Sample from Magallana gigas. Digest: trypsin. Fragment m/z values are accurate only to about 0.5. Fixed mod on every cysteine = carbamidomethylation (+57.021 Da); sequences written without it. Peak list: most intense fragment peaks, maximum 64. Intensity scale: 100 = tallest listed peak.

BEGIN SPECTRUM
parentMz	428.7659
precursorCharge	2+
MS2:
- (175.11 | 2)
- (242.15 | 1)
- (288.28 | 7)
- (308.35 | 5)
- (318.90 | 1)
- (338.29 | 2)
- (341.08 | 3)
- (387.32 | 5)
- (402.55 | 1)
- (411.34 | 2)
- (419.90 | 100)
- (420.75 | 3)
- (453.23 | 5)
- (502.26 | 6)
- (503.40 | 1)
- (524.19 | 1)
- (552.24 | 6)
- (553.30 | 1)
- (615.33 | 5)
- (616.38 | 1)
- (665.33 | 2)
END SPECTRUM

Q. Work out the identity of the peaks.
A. 175.11 (y1), 288.28 (y2), 387.32 (y3), 502.26 (y4), 615.33 (y5), 308.35 (y5++), 242.15 (b2), 453.23 (b4-NH3), 552.24 (b5-NH3), 665.33 (b6-NH3), 419.90 (precursor-H2O++), 503.40 (y4 iso1), 553.30 (b5-NH3 iso1), 616.38 (y5 iso1)

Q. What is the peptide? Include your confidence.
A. QILDVIR [confident, 99%]